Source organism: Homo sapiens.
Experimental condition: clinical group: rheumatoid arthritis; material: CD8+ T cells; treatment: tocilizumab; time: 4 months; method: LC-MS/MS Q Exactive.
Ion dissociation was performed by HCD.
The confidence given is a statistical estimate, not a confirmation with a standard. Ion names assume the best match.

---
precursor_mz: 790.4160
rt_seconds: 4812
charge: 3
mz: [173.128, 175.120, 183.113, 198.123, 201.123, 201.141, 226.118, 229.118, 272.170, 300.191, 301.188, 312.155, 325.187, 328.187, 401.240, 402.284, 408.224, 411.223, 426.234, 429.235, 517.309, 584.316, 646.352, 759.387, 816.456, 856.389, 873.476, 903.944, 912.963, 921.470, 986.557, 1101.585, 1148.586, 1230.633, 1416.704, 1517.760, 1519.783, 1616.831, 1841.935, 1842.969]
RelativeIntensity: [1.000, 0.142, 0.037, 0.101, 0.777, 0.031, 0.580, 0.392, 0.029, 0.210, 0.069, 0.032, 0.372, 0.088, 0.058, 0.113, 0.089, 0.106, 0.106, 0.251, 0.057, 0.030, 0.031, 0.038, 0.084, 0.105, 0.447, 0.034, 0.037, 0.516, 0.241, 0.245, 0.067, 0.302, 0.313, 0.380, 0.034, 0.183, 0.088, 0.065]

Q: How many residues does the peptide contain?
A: Peptide length = 21 residues.

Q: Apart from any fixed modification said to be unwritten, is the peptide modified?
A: No, there is none to report.

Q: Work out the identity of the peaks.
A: [(175.120, "y1 +R"), (402.284, "y3 +VK"), (517.309, "y4 +D"), (646.352, "y5 +E"), (816.456, "y7 +GL"), (873.476, "y8 +G"), (986.557, "y9 +I"), (1101.585, "y10 +D"), (1230.633, "y11 +E"), (1416.704, "y12 +W"), (1517.760, "y13 +T"), (759.387, "y13++"), (1616.831, "y14 +V"), (1841.935, "y16 +PQ"), (921.470, "y16++"), (201.123, "b2 +TV"), (300.191, "b3 +V"), (429.235, "b4 +E"), (912.963, "y16-NH3++"), (183.113, "b2-H2O"), (411.223, "b4-H2O"), (173.128, "a2"), (401.240, "a4"), (198.123, "int. PQ-CO"), (226.118, "int. PQ"), (229.118, "int. VE"), (325.187, "int. VPQ"), (328.187, "int. VVE"), (426.234, "int. PQVT")]

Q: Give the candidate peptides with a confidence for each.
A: TVVEVPQVTWEDIGGLEDVKR, probability 0.99

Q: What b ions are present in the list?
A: b2, b3 and b4.

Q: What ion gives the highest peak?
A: You are looking at a2 at m/z 173.128, which corresponds to the first 2 residues (TV), charge 1+, minus CO.

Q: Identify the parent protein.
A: Transitional endoplasmic reticulum ATPase (VCP, P55072), residues 467 to 487.